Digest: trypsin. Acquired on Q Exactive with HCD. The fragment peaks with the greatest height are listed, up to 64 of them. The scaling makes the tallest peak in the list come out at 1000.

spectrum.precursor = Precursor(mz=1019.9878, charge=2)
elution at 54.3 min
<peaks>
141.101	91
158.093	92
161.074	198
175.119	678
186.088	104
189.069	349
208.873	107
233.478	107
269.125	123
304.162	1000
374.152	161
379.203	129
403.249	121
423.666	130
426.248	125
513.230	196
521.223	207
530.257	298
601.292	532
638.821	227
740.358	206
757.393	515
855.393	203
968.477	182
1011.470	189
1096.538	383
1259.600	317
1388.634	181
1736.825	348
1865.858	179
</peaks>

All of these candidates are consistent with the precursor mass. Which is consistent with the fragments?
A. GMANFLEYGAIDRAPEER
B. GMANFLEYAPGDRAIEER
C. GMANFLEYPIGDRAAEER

Option: A; peptide: GMANFLEYGAIDRAPEER.

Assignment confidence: 0.99
Peak labels: y1-NH3 = 158.093, a2 = 161.074, y1 = 175.119, internal-AN = 186.088, b2 = 189.069, y2 = 304.162, b4 = 374.152, y4-NH3 = 513.230, b5 = 521.223, y4 = 530.257, y5 = 601.292, y11^2 = 638.821, y6-NH3 = 740.358, y6 = 757.393, y7-NH3 = 855.393, y8-NH3 = 968.477, parent-NH3^2 = 1011.470, y10-NH3 = 1096.538, y11-NH3 = 1259.600, y12-NH3 = 1388.634